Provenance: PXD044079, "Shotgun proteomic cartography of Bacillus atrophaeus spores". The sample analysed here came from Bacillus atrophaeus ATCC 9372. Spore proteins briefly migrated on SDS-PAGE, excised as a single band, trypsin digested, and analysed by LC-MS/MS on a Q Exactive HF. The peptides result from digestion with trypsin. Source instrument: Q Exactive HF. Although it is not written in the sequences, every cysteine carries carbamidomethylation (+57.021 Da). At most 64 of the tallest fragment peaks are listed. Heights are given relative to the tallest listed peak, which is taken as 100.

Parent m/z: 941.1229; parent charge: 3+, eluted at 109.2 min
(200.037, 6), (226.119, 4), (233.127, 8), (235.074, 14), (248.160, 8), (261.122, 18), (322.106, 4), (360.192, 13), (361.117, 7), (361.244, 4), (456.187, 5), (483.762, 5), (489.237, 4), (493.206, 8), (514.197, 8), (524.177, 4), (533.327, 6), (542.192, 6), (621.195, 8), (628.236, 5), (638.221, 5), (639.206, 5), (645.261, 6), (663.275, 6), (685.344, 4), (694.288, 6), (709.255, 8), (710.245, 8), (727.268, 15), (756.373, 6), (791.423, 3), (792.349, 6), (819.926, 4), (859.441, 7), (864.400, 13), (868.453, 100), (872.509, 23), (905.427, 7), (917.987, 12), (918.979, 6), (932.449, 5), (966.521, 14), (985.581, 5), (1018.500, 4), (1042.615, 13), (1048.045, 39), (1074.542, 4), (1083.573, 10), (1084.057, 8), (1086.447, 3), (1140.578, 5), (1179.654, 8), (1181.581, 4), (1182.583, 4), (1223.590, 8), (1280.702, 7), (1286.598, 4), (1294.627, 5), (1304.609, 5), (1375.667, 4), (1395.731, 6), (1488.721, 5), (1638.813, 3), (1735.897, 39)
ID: SM[Oxidation]SGYNAPYVPGWDTHGLPIETALTK [99%]
Mods: oxidation on M2
Chemical formula: C127H189N31O40S
Calculated monoisotopic mass: 2820.3429 Da
Intensity explained: 73%
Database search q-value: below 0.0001
Protein: Isoleucine--tRNA ligase (ileS, A0ABM5LW45)
Position in protein: 82-107
Species: Bacillus atrophaeus
Precursor neutral mass: 2820.347 Da
Stretches of unproven order: S1-M2, G4-Y5, P8-Y9, P19-E21, T22-A23, T25-K26
Ions assigned: 233.13 -> int(PY-CO) | 235.07 -> b2 | 248.16 -> y2 | 261.12 -> int(PY) | 322.11 -> b3 | 360.19 -> int(PYV) | 361.12 -> b4-H2O | 361.24 -> y3 | 456.19 -> int(PGWD) | 514.20 -> a5 | 524.18 -> b5-H2O | 533.33 -> y5 | 542.19 -> b5 | 638.22 -> b6-H2O | 639.21 -> b6-NH3 | 663.28 -> b7-CH4SO | 694.29 -> int(PGWDTH) | 709.26 -> b7-H2O | 710.25 -> b7-NH3 | 727.27 -> b7 | 791.42 -> y14(2+) | 819.93 -> y15(2+) | 859.44 -> y16-H2O(2+) | 868.45 -> y16(2+) | 872.51 -> y8 | 917.99 -> y17(2+) | 985.58 -> y9 | 1042.62 -> y10 | 1048.05 -> y19(2+) | 1074.54 -> y20-H2O(2+) | 1083.57 -> y20(2+) | 1086.45 -> b10 | 1140.58 -> y21(2+) | 1179.65 -> y11 | 1280.70 -> y12 | 1395.73 -> y13 | 1735.90 -> y16
Another precursor seems to contribute: QLAFISDREGDAPQLYILSTDGGEAR [z=3] - 489.24 -> y5 | 792.35 -> y8 | 905.43 -> y9 | 1181.58 -> y11